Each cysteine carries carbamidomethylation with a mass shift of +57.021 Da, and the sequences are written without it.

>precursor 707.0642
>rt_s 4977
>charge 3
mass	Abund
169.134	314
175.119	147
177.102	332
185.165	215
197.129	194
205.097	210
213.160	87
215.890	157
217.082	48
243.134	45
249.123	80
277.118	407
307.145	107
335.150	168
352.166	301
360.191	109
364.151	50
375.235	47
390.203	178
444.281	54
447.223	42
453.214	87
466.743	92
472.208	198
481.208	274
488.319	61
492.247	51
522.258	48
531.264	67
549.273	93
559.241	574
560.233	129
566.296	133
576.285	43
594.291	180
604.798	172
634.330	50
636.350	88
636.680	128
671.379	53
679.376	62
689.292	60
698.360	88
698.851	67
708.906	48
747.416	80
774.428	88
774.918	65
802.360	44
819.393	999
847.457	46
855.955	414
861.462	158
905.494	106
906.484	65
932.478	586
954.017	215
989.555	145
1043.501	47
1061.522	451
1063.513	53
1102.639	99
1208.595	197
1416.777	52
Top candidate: VLPVYMNSLLKNCVLLSR
How sure: 0.99
Runners-up: n/a
Mods: only the fixed ones | Precursor error: +0.7 ppm | Explained intensity: 21% | Bond coverage: 12 of 17 | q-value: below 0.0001 | Taxon: Mus musculus | Neutral mass: 2118.171 Da
Fragment ions:
175.119,y1
185.165,a2
213.160,b2
375.235,y3
488.319,y4
636.350,y16(3+)
636.680,y16(3+) iso1
708.906,y12(2+)
747.416,y6
774.428,y13(2+)
855.955,y14(2+)
861.462,y7
905.494,y15(2+)
954.017,y16(2+)
989.555,y8
1102.639,y9
Likely also present: GFFELLFSHCR (2+, m/z 706.84): b2 205.097, y2 335.150, b3 352.166, y3 472.208, b4 481.208, y4 559.241, b5 594.291, y6 819.393, y7 932.478, y8 1061.522, y9 1208.595

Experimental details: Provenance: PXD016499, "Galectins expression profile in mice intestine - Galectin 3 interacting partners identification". The sample comes from Mus musculus. The sample: strain: C57BL/6; material: jejunum enterocytes. The enzyme used for digestion was trypsin. For these spectra the fragmentation method was HCD.